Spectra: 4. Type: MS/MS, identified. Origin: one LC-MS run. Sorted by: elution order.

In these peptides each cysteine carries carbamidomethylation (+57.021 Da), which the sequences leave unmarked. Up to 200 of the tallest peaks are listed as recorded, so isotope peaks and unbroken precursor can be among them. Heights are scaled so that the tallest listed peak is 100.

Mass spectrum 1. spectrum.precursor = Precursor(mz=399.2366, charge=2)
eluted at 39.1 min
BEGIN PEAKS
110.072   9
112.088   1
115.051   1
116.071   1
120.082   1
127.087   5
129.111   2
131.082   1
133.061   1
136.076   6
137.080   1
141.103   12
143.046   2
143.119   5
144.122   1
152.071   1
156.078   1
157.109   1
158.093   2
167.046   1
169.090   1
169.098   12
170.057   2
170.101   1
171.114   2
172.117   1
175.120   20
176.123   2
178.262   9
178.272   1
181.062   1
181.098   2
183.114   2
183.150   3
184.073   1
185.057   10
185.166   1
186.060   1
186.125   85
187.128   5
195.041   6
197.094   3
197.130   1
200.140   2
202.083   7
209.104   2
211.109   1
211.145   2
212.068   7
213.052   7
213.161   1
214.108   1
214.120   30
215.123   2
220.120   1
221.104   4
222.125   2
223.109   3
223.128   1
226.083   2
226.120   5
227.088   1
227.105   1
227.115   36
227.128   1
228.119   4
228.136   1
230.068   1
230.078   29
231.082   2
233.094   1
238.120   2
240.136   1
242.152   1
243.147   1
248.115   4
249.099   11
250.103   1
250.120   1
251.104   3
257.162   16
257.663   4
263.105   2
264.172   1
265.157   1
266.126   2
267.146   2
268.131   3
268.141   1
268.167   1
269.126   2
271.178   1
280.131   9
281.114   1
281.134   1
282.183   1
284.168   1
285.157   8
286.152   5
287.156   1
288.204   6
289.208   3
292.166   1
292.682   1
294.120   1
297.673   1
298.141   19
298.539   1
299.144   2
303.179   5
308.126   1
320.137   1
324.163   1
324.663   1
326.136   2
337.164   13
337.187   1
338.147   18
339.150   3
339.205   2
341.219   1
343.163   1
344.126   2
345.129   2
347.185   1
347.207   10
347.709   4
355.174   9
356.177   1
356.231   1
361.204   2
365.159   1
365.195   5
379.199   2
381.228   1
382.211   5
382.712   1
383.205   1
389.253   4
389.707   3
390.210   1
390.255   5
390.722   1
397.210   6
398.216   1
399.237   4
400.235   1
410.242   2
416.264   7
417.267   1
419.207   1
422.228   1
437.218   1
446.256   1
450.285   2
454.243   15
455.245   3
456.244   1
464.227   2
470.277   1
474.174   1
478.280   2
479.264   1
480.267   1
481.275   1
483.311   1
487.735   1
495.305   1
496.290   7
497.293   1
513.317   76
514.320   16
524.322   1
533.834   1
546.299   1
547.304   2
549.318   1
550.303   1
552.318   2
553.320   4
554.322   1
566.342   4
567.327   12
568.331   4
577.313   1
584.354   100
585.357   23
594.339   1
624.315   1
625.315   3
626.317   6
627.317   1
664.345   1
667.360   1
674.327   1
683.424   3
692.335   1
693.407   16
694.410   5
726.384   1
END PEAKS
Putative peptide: NVAPLQR, near certain
Mass error: +3.9 ppm; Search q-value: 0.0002; Protein match: Myo-inositol 2-dehydrogenase protein (thuBch, Q2K567); Species: Rhizobium etli
Assigned peaks:
  584.354 y5
  186.125 a2
  513.317 y4
  214.120 b2
  585.357 y5 13C
  175.120 y1
  257.162 y4++
  514.320 y4 13C
  169.098 int(AP)
  567.327 y5-NH3
  141.103 int(AP-CO)
  285.157 b3
  496.290 y4-NH3
  416.264 y3
  303.179 y2
  286.152 y2-NH3
  187.128 a2 13C
  143.119 int(VA-CO)
  382.211 b4
  399.237 precursor++
  257.663 y4++ 13C
  568.331 y5-NH3 13C
  197.094 b2-NH3
  683.424 y6
  268.131 b3-NH3
  183.150 int(PL-CO)
  339.205 int(PLQ)
  267.146 b3-H2O
  211.145 int(PL)
  158.093 y1-NH3
  176.123 y1 13C
  215.123 b2 13C
  171.114 int(VA)
  410.242 int(APLQ)
  282.183 int(APL)
  292.682 y5++
  144.122 int(VA-CO) 13C
  497.293 y4-NH3 13C
  417.267 y3 13C
  268.167 int(VAP)
  242.152 int(LQ)
  157.109 y1-H2O
  495.305 y4-H2O
  112.088 immonium R-NH3
  287.156 y2-NH3 13C
  170.101 int(AP) 13C
  390.722 precursor-NH3++
  284.168 y5-NH3++
  172.117 int(VA) 13C

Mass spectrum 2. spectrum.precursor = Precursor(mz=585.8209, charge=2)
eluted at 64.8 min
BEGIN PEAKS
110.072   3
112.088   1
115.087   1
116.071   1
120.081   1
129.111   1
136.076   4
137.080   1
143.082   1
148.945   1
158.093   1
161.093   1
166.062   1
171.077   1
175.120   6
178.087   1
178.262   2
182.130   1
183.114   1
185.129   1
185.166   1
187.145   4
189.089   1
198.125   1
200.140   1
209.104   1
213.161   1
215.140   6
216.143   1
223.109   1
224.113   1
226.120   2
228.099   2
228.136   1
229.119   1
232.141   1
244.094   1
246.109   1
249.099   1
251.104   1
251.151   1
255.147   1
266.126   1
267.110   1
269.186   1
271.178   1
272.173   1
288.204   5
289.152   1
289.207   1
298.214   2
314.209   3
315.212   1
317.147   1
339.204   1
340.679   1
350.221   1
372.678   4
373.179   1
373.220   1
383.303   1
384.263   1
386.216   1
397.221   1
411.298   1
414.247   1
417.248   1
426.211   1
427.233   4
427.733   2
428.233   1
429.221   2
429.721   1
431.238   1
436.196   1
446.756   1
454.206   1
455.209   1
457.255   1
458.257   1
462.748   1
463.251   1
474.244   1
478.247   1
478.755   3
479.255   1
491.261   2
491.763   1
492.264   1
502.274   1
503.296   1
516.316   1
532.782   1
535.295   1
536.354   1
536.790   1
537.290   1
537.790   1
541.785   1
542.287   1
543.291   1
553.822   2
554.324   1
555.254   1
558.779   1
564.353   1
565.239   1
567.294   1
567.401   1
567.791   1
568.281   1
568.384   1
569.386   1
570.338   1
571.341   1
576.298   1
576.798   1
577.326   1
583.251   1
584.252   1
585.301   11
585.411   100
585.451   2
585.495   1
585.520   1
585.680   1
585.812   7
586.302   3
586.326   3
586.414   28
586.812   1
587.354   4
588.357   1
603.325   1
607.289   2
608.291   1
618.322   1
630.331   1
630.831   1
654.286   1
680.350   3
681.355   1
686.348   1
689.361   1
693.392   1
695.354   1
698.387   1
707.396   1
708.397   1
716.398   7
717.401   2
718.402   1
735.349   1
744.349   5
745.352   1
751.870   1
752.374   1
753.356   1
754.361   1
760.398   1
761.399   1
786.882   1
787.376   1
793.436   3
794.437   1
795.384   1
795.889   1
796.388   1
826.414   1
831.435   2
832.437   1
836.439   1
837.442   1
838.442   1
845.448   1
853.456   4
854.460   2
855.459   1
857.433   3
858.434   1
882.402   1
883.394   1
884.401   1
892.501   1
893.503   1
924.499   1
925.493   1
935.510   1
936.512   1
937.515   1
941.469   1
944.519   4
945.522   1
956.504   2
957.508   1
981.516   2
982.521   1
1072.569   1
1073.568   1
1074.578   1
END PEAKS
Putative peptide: TLVIHEVM[+15.9949]GR, near certain
Mass error: +3.9 ppm; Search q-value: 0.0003; Protein match: Pyrophosphate--fructose 6-phosphate 1-phosphotransferase (pfk, Q2K6A6); Species: Rhizobium etli
Assigned peaks:
  175.120 y1
  215.140 b2
  744.349 y6
  372.678 y6++
  187.145 a2
  314.209 b3
  680.350 y6-CH4SO
  110.072 immonium H
  857.433 y7
  793.436 y7-CH4SO
  478.755 y8++
  429.221 y7++
  607.289 y5
  553.822 precursor-CH4SO++
  956.504 y8
  543.291 y5-CH4SO
  892.501 y8-CH4SO
  745.352 y6 13C
  373.179 y6++ 13C
  340.679 y6-CH4SO++
  554.324 precursor-CH4SO++ 13C
  479.255 y8++ 13C
  858.434 y7 13C
  158.093 y1-NH3
  681.355 y6-CH4SO 13C
  397.221 y7-CH4SO++
  478.247 y4
  957.508 y8 13C
  429.721 y7++ 13C
  893.503 y8-CH4SO 13C
  794.437 y7-CH4SO 13C
  446.756 y8-CH4SO++
  503.296 y9-CH4SO++
  693.392 b6
  216.143 b2 13C
  536.354 a5
  232.141 y2
  564.353 b5
  535.295 y9++
  608.291 y5 13C
  414.247 y4-CH4SO
  315.212 b3 13C
  350.221 int(VIH)
  112.088 immonium R-NH3

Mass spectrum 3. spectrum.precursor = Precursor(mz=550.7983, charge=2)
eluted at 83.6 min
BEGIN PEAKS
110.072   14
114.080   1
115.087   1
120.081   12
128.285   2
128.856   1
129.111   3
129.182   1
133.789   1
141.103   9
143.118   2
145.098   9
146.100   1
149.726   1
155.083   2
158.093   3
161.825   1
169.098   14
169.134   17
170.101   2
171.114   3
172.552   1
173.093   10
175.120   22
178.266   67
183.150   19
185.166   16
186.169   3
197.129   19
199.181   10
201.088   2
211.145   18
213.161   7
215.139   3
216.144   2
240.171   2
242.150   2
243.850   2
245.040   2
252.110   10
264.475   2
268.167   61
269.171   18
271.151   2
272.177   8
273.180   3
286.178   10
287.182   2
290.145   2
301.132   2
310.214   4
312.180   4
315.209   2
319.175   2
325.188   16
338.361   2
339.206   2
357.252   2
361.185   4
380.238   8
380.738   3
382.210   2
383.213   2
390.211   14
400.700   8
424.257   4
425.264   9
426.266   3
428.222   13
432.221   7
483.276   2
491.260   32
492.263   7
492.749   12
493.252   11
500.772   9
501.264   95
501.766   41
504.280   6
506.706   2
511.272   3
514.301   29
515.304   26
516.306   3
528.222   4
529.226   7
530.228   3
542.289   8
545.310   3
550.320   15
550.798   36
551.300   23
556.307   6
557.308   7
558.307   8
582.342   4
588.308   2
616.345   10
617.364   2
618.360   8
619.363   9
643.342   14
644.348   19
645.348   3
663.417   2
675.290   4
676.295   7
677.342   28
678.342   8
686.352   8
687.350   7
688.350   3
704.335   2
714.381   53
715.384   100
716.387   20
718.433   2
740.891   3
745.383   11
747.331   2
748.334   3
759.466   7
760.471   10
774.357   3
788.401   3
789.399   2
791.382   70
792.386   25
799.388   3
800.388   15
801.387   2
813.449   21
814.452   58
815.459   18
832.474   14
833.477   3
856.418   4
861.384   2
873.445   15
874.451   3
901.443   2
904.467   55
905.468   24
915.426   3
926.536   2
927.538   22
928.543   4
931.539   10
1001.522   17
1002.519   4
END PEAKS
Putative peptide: VPLNWTASGR, near certain
Mass error: +4.2 ppm; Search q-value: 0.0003; Protein match: Transcriptional regulator protein, IclR family (RHE_PE00298, Q2K0T8); Species: Rhizobium etli
Assigned peaks:
  501.264 y9++
  791.382 y7
  904.467 y8
  501.766 y9++ 13C
  550.798 precursor++
  491.260 y5
  677.342 y6
  792.386 y7 13C
  905.468 y8 13C
  551.300 precursor++ 13C
  175.120 y1
  197.129 b2
  1001.522 y9
  169.134 a2
  325.188 int(PLN)
  390.211 y4
  492.749 y9-NH3++
  493.252 y9-NH3++ 13C
  678.342 y6 13C
  542.289 precursor-NH3++
  492.263 y5 13C
  310.214 b3
  1002.519 y9 13C
  424.257 b4
  774.357 y7-NH3
  511.272 int(PLNW)
  158.093 y1-NH3
  319.175 y3
Probable co-eluting peptide: HNFEFANTEMLHR [z=3] - b2 252.110, y2 312.180, y3 425.264, b4 528.222, y4 556.307, b5 675.290

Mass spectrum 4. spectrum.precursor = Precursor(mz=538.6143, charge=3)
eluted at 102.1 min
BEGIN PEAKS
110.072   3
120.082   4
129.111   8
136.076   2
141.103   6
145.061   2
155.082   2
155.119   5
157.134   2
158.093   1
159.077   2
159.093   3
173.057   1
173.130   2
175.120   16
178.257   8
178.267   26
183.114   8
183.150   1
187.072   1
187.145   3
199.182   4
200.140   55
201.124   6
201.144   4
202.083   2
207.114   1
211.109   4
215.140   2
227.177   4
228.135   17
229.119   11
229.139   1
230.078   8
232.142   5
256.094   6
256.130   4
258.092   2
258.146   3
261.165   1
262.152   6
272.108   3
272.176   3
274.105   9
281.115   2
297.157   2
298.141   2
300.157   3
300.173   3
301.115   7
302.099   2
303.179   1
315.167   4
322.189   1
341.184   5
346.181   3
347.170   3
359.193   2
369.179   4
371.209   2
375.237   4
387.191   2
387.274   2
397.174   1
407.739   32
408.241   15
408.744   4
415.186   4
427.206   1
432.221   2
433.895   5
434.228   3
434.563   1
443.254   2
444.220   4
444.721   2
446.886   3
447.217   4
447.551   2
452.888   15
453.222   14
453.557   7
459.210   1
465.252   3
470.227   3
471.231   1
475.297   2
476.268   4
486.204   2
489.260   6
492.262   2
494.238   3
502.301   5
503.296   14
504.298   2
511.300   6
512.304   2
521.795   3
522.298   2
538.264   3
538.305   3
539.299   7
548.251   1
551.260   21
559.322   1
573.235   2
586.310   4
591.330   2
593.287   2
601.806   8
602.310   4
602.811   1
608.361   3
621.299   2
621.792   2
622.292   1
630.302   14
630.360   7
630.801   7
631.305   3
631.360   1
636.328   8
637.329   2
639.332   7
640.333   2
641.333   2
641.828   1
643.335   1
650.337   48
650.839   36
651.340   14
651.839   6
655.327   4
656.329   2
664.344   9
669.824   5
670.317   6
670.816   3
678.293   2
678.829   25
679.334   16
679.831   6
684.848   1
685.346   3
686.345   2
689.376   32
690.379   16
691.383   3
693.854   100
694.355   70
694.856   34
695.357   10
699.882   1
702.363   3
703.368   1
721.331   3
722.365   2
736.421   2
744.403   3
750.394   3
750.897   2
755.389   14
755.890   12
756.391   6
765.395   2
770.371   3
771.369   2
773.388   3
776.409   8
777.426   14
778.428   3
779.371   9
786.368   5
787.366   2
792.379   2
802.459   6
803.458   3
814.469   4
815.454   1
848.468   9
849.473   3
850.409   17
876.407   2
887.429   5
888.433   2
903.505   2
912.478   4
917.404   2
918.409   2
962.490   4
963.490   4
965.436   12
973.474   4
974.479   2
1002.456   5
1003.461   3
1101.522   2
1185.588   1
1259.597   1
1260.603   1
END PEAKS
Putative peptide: NISPCIDFRPPAAR, near certain
Mass error: +4.1 ppm; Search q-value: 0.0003; Protein match: Hypothetical conserved protein (RHE_PE00436, Q2JZW9); Species: Rhizobium etli
Assigned peaks:
  693.854 y12++
  694.355 y12++ 13C
  200.140 a2
  650.337 y11++
  650.839 y11++ 13C
  694.856 y12++ 13C2
  407.739 y7++
  228.135 b2
  175.120 y1
  408.241 y7++ 13C
  651.340 y11++ 13C2
  695.357 y12++ 13C3
  601.806 y10++
  511.300 y5
  651.839 y11++ 13C3
  433.895 y11+++
  315.167 b3
  211.109 b2-NH3
  602.310 y10++ 13C
  120.082 immonium F
  814.469 y7
  408.744 y7++ 13C2
  912.478 y8-NH3
  201.144 a2 13C
  434.228 y11+++ 13C
  521.795 y9++
  465.252 y8++
  750.394 y13++
  486.204 int(PCID)
  512.304 y5 13C
  522.298 y9++ 13C
  297.157 b3-H2O
  298.141 b3-NH3
  750.897 y13++ 13C
  434.563 y11+++ 13C2
  229.139 b2 13C
  684.848 b12++
  1185.588 y10-NH3
  602.811 y10++ 13C2
  158.093 y1-NH3
Probable co-eluting peptide: ASM[+15.9949]MYGLMR [z=2] - b2 159.077, y4 476.268, y5 639.332, y6 770.371, y7 917.404

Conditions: Source organism: Rhizobium etli CFN 42. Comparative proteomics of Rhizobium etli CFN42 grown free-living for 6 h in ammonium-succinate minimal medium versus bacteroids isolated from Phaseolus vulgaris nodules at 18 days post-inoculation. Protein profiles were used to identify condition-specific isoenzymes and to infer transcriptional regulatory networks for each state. Enzyme used for proteolysis: trypsin. Setup: LTQ, HCD.